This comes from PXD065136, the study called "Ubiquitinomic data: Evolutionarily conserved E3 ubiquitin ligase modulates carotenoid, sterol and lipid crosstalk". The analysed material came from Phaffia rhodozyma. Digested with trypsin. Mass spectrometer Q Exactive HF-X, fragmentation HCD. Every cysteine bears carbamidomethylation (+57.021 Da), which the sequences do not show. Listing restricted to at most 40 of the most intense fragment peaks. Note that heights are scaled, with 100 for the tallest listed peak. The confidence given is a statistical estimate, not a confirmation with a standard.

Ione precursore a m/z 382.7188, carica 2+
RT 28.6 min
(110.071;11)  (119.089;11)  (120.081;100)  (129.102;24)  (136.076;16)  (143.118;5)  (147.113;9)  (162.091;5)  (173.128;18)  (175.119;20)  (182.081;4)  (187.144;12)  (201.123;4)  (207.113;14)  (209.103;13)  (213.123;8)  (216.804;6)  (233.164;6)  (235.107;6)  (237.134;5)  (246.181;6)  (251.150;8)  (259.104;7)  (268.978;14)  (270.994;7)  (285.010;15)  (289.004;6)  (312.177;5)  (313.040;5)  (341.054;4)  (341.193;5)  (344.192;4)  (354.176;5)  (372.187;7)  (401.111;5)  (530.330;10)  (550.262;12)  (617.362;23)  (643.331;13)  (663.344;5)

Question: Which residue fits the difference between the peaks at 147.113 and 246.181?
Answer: The step is 99.068; valine (V) has residue mass 99.068 and matches it.

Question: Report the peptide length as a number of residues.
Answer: Residues: 7.

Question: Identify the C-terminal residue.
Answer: Lysine [K].

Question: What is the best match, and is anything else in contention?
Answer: FSGNIVK
Match probability: 90%
Other candidates: none

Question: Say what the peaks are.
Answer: immonium F 120.081, y1-H2O 129.102, y1 147.113, a2 207.113, b2 235.107, y2 246.181, internal SGN 259.104, internal SGNI 372.187, y5 530.330, y6 617.362

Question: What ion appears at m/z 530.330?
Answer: Ion: y5. m/z: 530.330. Corresponds to the last 5 residues (GNIVK), charge 1+.

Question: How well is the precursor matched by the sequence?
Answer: Calc. m/z 382.7187, error +0.3 ppm.

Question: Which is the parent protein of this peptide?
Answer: UDP-glucose 6-dehydrogenase (A0A0F7SRR8), residues 319 to 325.

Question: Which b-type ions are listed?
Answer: b2.